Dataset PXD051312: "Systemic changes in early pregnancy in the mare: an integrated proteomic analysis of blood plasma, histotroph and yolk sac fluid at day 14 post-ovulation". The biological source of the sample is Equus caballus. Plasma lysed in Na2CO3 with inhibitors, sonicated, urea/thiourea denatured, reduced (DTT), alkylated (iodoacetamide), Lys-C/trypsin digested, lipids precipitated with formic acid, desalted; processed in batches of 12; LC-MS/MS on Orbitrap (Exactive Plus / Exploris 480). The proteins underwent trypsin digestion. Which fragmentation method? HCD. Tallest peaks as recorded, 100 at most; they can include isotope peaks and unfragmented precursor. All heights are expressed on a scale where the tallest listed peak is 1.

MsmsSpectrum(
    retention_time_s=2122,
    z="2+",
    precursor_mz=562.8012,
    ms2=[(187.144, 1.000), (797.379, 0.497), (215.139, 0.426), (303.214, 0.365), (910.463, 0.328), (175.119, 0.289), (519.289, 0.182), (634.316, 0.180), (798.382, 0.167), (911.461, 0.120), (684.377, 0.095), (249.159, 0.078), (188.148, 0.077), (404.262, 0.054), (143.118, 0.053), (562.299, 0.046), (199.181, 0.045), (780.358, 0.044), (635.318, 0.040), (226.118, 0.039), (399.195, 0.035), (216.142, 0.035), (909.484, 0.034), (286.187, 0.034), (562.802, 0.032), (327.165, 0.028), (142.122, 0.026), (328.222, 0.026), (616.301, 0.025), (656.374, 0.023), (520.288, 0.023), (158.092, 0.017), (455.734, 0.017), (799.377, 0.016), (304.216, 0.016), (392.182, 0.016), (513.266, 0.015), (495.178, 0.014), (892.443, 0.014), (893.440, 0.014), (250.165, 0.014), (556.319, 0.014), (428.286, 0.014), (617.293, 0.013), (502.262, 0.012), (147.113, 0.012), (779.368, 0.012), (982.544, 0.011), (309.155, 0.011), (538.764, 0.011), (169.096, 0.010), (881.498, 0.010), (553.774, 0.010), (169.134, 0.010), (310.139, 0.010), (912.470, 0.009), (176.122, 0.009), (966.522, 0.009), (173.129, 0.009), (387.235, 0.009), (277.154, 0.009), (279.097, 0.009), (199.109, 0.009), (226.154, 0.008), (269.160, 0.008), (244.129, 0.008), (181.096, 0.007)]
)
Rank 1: TLIYDDTKR (confidence 0.99)
Modified residues: none
Calculated mass: 1123.5873 Da
Precursor mass error: +0.5 ppm
Share of listed intensity explained: 87%
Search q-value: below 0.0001
Protein match: Immmunoglobulin lambda light chain variable region (IGL, A0A0A1E6K2)
Location: 67-75
Residues whose order the peaks leave open: T1-L2
Labelled peaks: a_2 (187.14), y_6 (797.38), b_2 (215.14), y_2 (303.21), y_7 (910.46), y_1 (175.12), y_4 (519.29), y_5 (634.32), y_6 isotope (798.38), y_7 isotope (911.46), int(IY-CO) (249.16), a_2 isotope (188.15), y_3 (404.26), y_6-NH3 (780.36), y_5 isotope (635.32), y_6(2+) (399.20), b_2 isotope (216.14), y_2-NH3 (286.19), parent(2+) (562.80), b_3 (328.22), y_5-H2O (616.30), y_4 isotope (520.29), y_1-NH3 (158.09), y_7(2+) (455.73), y_2 isotope (304.22), int(IYD) (392.18), int(IY-CO) isotope (250.17), y_5-NH3 (617.29), y_4-NH3 (502.26), y_6-H2O (779.37), y_7 2nd isotope (912.47), y_1 isotope (176.12), y_3-NH3 (387.24), int(IY) (277.15), int(YD) (279.10)